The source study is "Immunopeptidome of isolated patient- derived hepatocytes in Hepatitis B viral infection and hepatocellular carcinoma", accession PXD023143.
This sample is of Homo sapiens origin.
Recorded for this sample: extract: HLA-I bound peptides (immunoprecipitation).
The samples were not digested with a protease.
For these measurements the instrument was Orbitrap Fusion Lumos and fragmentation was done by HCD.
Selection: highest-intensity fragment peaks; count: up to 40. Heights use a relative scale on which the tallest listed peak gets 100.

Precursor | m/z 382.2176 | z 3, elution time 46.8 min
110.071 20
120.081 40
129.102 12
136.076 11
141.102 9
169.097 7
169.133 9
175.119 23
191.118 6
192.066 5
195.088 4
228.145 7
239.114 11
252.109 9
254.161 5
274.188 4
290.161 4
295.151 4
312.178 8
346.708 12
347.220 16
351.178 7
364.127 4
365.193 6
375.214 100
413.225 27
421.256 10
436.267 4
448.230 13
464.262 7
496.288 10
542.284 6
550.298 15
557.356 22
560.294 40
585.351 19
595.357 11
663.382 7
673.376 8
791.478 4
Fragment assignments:
* 175.119 = y1
* 312.178 = y2
* 413.225 = y3
* 560.294 = y4
* 673.376 = y5
* 228.145 = b2
* 375.214 = b3
* 585.351 = b5
* 295.151 = y2-NH3
* 542.284 = y4-H2O
* 347.220 = a3
* 557.356 = a5
* 239.114 = TH internal
* 110.071 = imm(H)
* 120.081 = imm(F)
Interpretation: RAFPLFTHR, very high
Chemical formula: C54H81N17O11; Calculated mass: 1143.6301 Da; Mass error: +0.7 ppm; Backbone bonds with an ion: 7 of 8; Order taken from the database: R1-A2